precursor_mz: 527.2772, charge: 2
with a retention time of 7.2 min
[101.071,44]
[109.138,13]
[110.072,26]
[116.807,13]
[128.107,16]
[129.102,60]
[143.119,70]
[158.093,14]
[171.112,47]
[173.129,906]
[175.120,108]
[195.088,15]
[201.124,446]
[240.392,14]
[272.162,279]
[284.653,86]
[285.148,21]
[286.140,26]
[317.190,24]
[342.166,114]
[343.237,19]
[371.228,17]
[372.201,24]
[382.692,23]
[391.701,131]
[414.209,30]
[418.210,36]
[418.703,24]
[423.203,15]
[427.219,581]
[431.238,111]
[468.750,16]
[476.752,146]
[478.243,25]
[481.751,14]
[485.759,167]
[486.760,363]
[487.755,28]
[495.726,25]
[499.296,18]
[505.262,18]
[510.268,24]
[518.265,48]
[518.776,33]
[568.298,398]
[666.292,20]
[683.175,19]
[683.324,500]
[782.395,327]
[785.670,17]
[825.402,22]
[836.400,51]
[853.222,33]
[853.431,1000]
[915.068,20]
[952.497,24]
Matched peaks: 175.120 is y1, 431.238 is y4, 568.298 is y5, 284.653 is y5²⁺, 683.324 is y6, 342.166 is y6²⁺, 782.395 is y7, 391.701 is y7²⁺, 853.431 is y8, 427.219 is y8²⁺, 952.497 is y9, 476.752 is y9²⁺, 201.124 is b2, 272.162 is b3, 371.228 is b4, 158.093 is y1-NH3, 414.209 is y4-NH3, 666.292 is y6-NH3, 382.692 is y7-H2O²⁺, 836.400 is y8-NH3, 418.210 is y8-H2O²⁺, 418.703 is y8-NH3²⁺, 173.129 is a2, 343.237 is a4, 143.119 is internal VA-CO, 171.112 is internal VA, 286.140 is internal AVD, 423.203 is internal AVDH, 110.072 is immonium H
Peptide: TVAVDHNAAR
Confidence in the match: firm
Mods: none
Chemical formula: C43H72N16O15
Explained intensity: 83%
Bonds covered: 7 of 9
Order not fixed by the main ion series: N7-A9

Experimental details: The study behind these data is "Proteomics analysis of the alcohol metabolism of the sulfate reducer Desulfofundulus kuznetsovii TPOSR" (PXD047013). Organism(s): Desulfofundulus sp. TPOSR. Sample conditions: strain: TPOSR (DSM 110707); genome: GCF_011393055.1; material: cells; treatment: lactate (20 mM) as electron donor; time: mid-exponential phase. The peptides result from digestion with trypsin. Spectra from Orbitrap Exploris 480, fragmentation method HCD.